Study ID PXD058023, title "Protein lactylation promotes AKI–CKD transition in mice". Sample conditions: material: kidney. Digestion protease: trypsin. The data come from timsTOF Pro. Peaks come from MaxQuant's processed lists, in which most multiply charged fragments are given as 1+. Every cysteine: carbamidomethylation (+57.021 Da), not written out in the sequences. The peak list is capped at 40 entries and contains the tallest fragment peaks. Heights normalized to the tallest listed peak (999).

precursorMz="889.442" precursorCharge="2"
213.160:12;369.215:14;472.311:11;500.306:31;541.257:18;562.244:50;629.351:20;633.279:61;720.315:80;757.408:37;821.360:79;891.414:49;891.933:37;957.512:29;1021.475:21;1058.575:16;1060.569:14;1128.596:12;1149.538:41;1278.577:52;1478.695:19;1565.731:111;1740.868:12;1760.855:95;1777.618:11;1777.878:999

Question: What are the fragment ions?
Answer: 213.16 b(2), 369.22 b(4)-H2O, 472.31 a(5), 500.31 b(5), 562.24 y(5), 629.35 b(6), 633.28 y(6), 720.32 y(7), 757.41 b(7), 821.36 y(8), 957.51 b(8), 1021.48 y(9), 1058.58 b(9), 1128.60 b(10)-NH3, 1149.54 y(10), 1278.58 y(11), 1478.70 y(13), 1565.73 y(14), 1777.88 parent

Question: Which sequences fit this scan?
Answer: VISSIEQK(lac)TSADGNEK, probability 90%

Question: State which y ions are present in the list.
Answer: y5, y6, y7, y8, y9, y10, y11, y13 and y14.

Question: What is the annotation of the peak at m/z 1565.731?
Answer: The annotation at m/z 1565.731 is y(14), which stands for the last 14 residues (SSIEQKTSADGNEK), charge 1+.

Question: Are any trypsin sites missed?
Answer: Missed sites: 0.

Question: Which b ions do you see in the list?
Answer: b2, b5, b6, b7, b8 and b9.